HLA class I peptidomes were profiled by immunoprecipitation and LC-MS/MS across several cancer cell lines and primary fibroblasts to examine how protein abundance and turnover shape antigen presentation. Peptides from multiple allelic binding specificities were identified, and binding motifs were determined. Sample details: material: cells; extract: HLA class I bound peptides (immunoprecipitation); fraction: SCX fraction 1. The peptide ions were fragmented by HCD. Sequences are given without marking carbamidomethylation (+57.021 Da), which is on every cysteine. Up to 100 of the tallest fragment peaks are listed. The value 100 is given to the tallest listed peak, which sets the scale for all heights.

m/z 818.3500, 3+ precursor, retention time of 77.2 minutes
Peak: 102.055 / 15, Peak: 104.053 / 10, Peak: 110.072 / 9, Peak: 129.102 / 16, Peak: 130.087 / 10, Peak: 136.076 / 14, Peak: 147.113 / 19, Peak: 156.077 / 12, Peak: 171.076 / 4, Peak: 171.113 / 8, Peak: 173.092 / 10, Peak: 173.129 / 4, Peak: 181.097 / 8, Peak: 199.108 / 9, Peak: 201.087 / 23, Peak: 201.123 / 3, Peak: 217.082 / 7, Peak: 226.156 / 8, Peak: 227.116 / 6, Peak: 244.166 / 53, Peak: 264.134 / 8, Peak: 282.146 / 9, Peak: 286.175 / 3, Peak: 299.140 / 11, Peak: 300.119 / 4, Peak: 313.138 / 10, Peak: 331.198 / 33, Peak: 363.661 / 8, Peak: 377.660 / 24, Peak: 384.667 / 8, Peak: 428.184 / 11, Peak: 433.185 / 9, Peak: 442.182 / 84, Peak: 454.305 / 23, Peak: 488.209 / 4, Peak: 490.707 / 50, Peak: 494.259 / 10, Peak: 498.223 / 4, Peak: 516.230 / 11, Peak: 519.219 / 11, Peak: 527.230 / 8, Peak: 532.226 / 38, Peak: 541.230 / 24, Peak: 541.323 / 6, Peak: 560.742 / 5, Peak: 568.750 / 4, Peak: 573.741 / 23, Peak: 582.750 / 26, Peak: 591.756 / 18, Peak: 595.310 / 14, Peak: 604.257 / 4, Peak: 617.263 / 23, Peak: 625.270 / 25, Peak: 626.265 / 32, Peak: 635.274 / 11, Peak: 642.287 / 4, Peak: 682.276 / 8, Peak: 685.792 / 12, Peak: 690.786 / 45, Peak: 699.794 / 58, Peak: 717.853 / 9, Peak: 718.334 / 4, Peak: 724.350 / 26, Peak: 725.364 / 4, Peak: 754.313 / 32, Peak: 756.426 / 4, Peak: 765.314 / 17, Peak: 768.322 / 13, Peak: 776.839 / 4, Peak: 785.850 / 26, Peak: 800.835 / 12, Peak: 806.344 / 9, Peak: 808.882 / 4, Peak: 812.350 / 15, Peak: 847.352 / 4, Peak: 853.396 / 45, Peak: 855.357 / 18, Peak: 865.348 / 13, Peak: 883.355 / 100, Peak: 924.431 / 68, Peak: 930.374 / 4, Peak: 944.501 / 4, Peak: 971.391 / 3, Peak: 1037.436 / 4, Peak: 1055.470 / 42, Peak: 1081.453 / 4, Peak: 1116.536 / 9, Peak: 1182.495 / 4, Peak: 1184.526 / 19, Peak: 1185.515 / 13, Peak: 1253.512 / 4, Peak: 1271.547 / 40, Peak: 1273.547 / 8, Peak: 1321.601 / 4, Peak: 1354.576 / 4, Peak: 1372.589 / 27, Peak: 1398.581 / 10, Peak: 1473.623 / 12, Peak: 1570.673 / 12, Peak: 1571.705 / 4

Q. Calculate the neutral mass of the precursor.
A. It comes to 2452.028 Da, via (m/z − 1.00728) × 3.

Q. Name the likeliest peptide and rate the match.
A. {"DSREHEEPTTSEMAEETYSPK": "99%"}

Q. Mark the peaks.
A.
147.113: y1
244.166: y2
331.198: y3
494.259: y4
595.310: y5
724.350: y6
853.396: y7
924.431: y8
1055.470: y9
1184.526: y10
1271.547: y11
1372.589: y12
785.850: y14 2+
488.209: b4
625.270: b5
313.138: b5 2+
754.313: b6
377.660: b6 2+
883.355: b7
442.182: b7 2+
490.707: b8 2+
1081.453: b9
541.230: b9 2+
1182.495: b10
591.756: b10 2+
635.274: b11 2+
1398.581: b12
699.794: b12 2+
765.314: b13 2+
800.835: b14 2+
865.348: b15 2+
129.102: y1-H2O
130.087: y1-NH3
226.156: y2-H2O
1354.576: y12-H2O
776.839: y14-H2O 2+
532.226: b9-H2O 2+
582.750: b10-H2O 2+
626.265: b11-H2O 2+
690.786: b12-H2O 2+
971.391: b17-H2O 2+
855.357: a7
812.350: prec-H2O 3+
171.113: PT-CO internal
173.092: AE-CO internal
181.097: PT-H2O internal
199.108: PT internal
201.087: AE internal
217.082: SE internal
516.230: PTTSE internal
102.055: imm. E
104.053: imm. M
110.072: imm. H
136.076: imm. Y

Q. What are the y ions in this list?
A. y1, y2, y3, y4, y5, y6, y7, y8, y9, y10, y11, y12 and y14.